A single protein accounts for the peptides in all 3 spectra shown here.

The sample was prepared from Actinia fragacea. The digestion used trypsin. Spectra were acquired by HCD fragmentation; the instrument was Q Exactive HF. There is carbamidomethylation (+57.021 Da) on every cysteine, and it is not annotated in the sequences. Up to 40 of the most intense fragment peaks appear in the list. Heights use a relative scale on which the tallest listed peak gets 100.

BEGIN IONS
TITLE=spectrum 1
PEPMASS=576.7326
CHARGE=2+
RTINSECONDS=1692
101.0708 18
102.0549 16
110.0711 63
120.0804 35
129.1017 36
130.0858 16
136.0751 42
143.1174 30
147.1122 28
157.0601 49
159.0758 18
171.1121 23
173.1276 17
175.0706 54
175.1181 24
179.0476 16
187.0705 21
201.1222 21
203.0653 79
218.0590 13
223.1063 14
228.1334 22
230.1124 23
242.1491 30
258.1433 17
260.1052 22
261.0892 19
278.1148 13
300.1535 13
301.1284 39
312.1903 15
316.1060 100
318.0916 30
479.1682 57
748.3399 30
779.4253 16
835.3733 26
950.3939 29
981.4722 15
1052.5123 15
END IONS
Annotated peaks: y1 +C = 179.0476, y2 +H = 316.1060, y3 +Y = 479.1682, y6 +GLV = 748.3399, y7 +S = 835.3733, y8 +D = 950.3939, b2 +SD = 203.0653, b3 +D = 318.0916, a2 = 175.0706, internal GL-CO = 143.1174, internal GL = 171.1121, internal SGL = 258.1433, internal YH = 301.1284, imm(H) = 110.0711, imm(Y) = 136.0751
First choice: SDDSGLVYHC [high]

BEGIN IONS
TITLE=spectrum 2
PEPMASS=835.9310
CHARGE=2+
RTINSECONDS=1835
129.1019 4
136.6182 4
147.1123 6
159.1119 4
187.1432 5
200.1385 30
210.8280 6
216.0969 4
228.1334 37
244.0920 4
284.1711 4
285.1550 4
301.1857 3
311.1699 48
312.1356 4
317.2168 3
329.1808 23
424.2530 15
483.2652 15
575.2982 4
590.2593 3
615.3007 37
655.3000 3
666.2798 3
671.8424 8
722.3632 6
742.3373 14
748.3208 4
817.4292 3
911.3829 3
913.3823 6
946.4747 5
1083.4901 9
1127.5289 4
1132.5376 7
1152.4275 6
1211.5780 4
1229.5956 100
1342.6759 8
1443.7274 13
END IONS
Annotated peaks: y1 +K = 147.1123, y3 +GL = 317.2168, y5 +EE = 575.2982, y7 +NK = 817.4292, y8 +E = 946.4747, y10 +GE = 1132.5376, y11 +P = 1229.5956, y11++ = 615.3007, y12 +L = 1342.6759, y12++ = 671.8424, y13 +T = 1443.7274, y13++ = 722.3632, b2 +NI = 228.1334, b3 +T = 329.1808, y1-H2O = 129.1019, y11-H2O = 1211.5780, b3-H2O = 311.1699, b4-H2O = 424.2530, a2 = 200.1385, a3 = 301.1857, internal EN-CO = 216.0969, internal EN = 244.0920, internal PGEENK = 655.3000
First choice: NITLPGEENKEEGLK [high]

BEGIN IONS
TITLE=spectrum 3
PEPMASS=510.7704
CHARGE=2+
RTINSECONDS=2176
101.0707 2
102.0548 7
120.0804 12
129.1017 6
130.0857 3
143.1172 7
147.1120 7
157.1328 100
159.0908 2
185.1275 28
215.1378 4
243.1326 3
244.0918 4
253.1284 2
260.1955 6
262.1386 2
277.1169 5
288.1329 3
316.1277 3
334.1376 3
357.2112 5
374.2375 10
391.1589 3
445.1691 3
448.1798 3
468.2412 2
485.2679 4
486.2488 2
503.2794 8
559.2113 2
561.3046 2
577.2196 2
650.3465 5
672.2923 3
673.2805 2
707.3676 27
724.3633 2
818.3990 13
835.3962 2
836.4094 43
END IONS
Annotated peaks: y1 +K = 147.1120, y2 +L = 260.1955, y3 +N = 374.2375, y4 +E = 503.2794, y5 +F = 650.3465, y6 +G = 707.3676, y7 +E = 836.4094, b2 +AI = 185.1275, y1-H2O = 129.1017, y1-NH3 = 130.0857, y3-NH3 = 357.2112, y4-H2O = 485.2679, y4-NH3 = 486.2488, y7-H2O = 818.3990, a2 = 157.1328, internal IE-CO = 215.1378, internal IE = 243.1326, internal EN = 244.0918, internal FE = 277.1169, internal EGF-H2O = 316.1277, internal EGF = 334.1376, internal FEN = 391.1589, internal GFEN = 448.1798, imm(E) = 102.0548, imm(F) = 120.0804
First choice: AIEGFENLK [high]

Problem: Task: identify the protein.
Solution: Lethal(2) giant larvae protein homolog 1-like isoform X1 (LOC116296285, A0A6P8I5D4, Actinia tenebrosa).

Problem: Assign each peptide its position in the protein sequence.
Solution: NITLPGEENKEEGLK (734-748), SDDSGLVYHC (840-849), AIEGFENLK (1128-1136).

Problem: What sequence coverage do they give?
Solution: Sequence coverage is 3% (34 of 1192 residues).